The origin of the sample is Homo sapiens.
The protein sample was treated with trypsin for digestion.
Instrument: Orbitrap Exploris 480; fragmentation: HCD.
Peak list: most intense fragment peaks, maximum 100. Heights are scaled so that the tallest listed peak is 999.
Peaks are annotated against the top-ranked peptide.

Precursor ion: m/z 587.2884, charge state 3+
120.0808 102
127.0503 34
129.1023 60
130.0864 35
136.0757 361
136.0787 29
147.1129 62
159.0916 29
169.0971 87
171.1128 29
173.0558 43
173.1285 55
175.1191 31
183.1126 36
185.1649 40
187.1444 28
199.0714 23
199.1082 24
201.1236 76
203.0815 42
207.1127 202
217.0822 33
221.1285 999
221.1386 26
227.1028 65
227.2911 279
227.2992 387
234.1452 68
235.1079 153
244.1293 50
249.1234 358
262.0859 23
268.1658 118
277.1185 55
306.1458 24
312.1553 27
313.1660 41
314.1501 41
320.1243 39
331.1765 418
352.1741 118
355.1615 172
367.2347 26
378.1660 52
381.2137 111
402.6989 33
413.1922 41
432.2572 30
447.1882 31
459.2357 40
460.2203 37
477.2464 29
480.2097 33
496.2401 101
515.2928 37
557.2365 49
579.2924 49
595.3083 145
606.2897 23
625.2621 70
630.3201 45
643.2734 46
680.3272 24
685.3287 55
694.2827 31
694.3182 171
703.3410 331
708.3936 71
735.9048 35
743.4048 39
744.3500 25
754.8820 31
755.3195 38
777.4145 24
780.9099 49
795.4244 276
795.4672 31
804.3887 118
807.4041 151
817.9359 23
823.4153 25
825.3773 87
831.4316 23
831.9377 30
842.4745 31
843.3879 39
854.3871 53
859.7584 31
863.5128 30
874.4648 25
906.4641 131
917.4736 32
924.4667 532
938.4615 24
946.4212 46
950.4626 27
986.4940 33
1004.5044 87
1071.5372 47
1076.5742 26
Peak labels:
ion	m/z
y1 +R	175.12
y4 +SGL	432.26
y5 +M[+15.9949]	579.29
y6 +D	694.32
y7 +I	807.40
y8 +V	906.46
y10 +AV	1076.57
b2 +GD	173.06
b8	755.32
b9 +V	854.39
y5-CH4SO	515.29
y6-CH4SO	630.32
y7-CH4SO	743.40
y8-CH4SO	842.47
Candidate peptides:
#1 GDEEGVPAVVIDM[+15.9949]SGLR | 0.90
Modified residues: oxidation on M13
Formula: C73H122N20O28S
Precursor mass error: -1.4 ppm
Share of listed intensity explained: 10%
Observed mass: 1758.843 Da
Stretches of unproven order: G1-D2, E3-P7, S14-L16
Further peaks fit a co-eluting peptide: TFESLVDFSK, 2+, precursor 586.80. Ions: y1 147.11, y2 234.15, b2 249.12, b3 378.17, y3 381.21, y4 496.24, y5 595.31, y6 708.39, y7 795.42, y8 924.47, y9 1071.54